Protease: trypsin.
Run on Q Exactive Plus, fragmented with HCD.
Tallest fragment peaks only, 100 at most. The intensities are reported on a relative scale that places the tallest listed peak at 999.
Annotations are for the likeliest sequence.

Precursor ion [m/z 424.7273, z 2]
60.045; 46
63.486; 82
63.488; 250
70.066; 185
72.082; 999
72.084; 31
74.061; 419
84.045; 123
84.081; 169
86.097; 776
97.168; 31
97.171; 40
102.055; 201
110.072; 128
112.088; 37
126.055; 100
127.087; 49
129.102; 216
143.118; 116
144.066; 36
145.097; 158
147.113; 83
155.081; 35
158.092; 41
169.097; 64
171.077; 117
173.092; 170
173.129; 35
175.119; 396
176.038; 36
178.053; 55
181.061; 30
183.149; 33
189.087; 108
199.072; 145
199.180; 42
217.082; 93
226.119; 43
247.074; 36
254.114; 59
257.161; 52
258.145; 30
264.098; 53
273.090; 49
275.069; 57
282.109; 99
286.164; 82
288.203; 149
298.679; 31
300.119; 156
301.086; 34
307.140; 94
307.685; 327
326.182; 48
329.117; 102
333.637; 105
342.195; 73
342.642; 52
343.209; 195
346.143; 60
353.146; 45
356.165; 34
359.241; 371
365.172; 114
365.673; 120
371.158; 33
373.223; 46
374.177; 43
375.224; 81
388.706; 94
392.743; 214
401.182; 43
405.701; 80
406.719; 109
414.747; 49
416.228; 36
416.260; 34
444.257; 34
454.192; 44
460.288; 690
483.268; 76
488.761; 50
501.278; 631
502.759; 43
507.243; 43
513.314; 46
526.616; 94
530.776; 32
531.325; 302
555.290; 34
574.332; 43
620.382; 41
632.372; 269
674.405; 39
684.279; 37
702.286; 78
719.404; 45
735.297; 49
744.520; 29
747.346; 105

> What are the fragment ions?
y1 +R	175.119
y2 +L	288.203
y3 +A	359.241
y4 +T	460.288
y5 +A	531.325
y6 +T	632.372
y7 +S	719.404
b2 +ES	217.082
y1-NH3	158.092
y5-H2O	513.314
y5-H2O²⁺	257.161
y6-H2O²⁺	307.685
b2-H2O	199.072
b3-H2O	300.119
b4-H2O	371.158
a1	102.055
a2	189.087
Imm-S	60.045
Imm-T	74.061
Imm-E-H2O	84.045
Imm-L/I	86.097
Imm-R-NH3	112.088

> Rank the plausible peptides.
{"ESTATALR": "99%"}